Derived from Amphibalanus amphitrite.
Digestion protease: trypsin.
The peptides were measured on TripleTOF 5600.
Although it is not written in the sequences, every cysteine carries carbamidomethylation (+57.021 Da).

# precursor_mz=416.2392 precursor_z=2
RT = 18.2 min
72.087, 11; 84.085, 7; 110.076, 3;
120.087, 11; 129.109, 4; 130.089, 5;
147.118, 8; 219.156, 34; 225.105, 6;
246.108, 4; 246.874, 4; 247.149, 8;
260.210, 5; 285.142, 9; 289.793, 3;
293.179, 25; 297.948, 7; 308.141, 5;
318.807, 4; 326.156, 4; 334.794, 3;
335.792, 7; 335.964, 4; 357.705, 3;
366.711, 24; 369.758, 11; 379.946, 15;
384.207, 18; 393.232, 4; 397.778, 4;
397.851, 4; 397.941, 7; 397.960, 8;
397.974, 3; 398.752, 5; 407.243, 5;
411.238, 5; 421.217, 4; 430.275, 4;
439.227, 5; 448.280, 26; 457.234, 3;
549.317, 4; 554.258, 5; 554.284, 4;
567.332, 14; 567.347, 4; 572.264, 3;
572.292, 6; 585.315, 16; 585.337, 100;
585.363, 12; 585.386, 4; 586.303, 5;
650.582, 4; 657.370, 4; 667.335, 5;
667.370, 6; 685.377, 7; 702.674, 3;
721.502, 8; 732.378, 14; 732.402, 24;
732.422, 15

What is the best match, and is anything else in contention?
VFHSTLK (prob. 0.98)

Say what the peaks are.
* 147.12 = y1
* 260.21 = y2
* 448.28 = y4
* 585.34 = y5
* 293.18 = y5^2+
* 732.40 = y6
* 366.71 = y6^2+
* 247.15 = b2
* 384.21 = b3
* 572.29 = b5
* 685.38 = b6
* 130.09 = y1-NH3
* 430.28 = y4-H2O
* 567.33 = y5-H2O
* 357.71 = y6-H2O^2+
* 554.28 = b5-H2O
* 667.37 = b6-H2O
* 219.16 = a2
* 407.24 = precursor-H2O^2+
* 225.11 = int HS
* 285.14 = int FH
* 308.14 = int HST-H2O
* 326.16 = int HST
* 84.09 = imm(K-NH3)
* 110.08 = imm(H)

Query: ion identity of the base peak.
m/z 585.337 represents y5, namely the last 5 residues (HSTLK), charge 1+.

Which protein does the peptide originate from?
Cement protein 100k (cp100k, S5RQ27), residues 1001 to 1007; the same sequence is also encoded elsewhere (other genes: 1).

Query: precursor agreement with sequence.
Theory gives m/z 416.2398; the error is then -1.4 ppm.

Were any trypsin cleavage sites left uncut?
No site was missed.